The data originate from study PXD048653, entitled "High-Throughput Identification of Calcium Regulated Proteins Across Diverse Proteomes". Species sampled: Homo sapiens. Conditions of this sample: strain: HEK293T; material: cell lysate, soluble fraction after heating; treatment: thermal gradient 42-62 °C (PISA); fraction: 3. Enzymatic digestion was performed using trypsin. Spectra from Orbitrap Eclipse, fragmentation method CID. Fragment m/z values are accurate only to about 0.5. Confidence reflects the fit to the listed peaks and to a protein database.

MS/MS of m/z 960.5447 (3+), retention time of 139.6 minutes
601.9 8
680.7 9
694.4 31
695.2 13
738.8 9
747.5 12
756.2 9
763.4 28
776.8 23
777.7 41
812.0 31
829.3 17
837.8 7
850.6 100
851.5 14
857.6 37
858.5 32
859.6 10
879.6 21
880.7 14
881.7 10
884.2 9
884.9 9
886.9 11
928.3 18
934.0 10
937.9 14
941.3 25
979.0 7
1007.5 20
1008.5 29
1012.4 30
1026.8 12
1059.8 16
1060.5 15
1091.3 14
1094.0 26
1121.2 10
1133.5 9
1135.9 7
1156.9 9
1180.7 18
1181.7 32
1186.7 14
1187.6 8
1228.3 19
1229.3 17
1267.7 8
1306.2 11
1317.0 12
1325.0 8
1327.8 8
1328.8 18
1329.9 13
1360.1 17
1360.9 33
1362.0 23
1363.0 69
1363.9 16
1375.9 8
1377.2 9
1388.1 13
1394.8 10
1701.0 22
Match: (tmtpro)-TIEDEDLK(tmtpro)FPLIYGEGK(tmtpro)
Match confidence: near certain, 99%
Monoisotopic mass: 2878.6150 Da | Precursor mass error: -0.9 ppm | Matched intensity: 25% | Backbone bonds with an ion: 7 of 16 | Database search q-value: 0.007 | Protein's organism: Homo sapiens | Precursor neutral mass: 2878.612 Da
Identified fragments: y4 694.4, y5 857.6, y8 1180.7, y9 1327.8, b4 763.4, b6 1007.5, b9^2 850.6, b12^2 1012.4, b15^2 1186.7, y4+i 695.2